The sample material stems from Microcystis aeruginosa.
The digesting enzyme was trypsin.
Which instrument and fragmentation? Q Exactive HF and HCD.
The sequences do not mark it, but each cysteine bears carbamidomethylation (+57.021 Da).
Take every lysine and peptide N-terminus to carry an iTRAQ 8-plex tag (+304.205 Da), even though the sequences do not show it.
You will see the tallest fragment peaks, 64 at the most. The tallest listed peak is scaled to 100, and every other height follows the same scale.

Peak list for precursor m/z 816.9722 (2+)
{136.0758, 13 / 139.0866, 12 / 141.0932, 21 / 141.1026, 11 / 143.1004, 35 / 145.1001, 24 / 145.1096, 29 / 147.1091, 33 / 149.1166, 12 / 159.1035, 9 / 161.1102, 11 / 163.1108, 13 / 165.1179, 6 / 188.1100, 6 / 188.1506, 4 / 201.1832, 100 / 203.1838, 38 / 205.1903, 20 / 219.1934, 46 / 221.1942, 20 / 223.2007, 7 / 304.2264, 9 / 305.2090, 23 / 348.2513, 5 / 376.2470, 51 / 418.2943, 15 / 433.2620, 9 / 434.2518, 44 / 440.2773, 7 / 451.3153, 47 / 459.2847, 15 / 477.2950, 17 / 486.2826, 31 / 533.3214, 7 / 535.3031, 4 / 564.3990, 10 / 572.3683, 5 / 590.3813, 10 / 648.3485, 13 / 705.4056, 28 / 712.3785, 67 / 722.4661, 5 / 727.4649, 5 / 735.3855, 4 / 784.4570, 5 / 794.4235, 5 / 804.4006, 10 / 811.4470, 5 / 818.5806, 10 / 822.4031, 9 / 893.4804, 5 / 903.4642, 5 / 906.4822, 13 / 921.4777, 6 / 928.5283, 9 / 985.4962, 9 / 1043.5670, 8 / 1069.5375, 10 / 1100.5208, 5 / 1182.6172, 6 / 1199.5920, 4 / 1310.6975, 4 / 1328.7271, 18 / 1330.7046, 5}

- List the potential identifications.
  ATIN[+0.9840]SNYLK - near certain

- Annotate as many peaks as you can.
  451.3153 (y1), 564.3990 (y2), 727.4649 (y3), 928.5283 (y5), 1043.5670 (y6), 376.2470 (b1), 477.2950 (b2), 590.3813 (b3), 705.4056 (b4), 906.4822 (b6), 1069.5375 (b7), 1182.6172 (b8), 459.2847 (b2-H2O), 572.3683 (b3-H2O), 348.2513 (a1), 136.0758 (imm(Y)), 305.2090 (cleaved tag)

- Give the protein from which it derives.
  LL-diaminopimelate aminotransferase (dapL, B0JUM0), residues 2 to 10.

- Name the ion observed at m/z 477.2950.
  The ion b2 gives the peak at m/z 477.2950; it corresponds to the first 2 residues (AT), charge 1+.

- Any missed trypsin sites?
  Missed cleavages: none.

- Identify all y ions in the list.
  y1, y2, y3, y5 and y6.